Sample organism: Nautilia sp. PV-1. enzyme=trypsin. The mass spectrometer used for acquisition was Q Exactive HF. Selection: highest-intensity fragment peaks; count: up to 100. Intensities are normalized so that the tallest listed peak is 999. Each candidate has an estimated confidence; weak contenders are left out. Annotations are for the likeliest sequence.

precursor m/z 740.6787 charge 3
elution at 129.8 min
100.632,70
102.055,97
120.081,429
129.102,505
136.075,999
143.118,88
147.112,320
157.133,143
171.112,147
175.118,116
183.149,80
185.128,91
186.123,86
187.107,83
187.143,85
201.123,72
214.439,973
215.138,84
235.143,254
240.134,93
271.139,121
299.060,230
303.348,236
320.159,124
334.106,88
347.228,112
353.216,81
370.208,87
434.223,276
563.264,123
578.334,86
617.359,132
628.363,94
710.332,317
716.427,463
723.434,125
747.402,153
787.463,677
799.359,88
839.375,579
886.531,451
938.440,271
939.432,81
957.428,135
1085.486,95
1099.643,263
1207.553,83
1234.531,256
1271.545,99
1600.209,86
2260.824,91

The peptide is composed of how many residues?
A total of 20 residues.

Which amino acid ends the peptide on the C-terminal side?
The residue is lysine (K).

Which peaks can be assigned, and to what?
| m/z | ion |
|---|---|
| 136.075 | immonium Y |
| 839.375 | y7 |
| 129.102 | y1-H2O |
| 120.081 | immonium F |
| 147.112 | y1 |
| 710.332 | y6 |
| 434.223 | y4 |
| 938.440 | y8 |
| 235.143 | a2 |
| 747.402 | b7 |
| 320.159 | b3 |
| 563.264 | y5 |
| 1271.545 | y11 |
| 102.055 | immonium E |
| 1085.486 | y9 |
| 334.106 | internal GEM(ox) |

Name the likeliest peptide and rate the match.
VYGLTNVMAGEM(ox)VEFETGEK, 0.95
Another precursor seems to contribute: ALEC(cam)DPISAYGGVVAVNGVVTK, charge 3, m/z 740.39; its peaks: b2 185.128, y3 347.228, y6 617.359, y7 716.427, y8 787.463, b7 799.359, y9 886.531, b9 957.428, y12 1099.643, b12 1234.531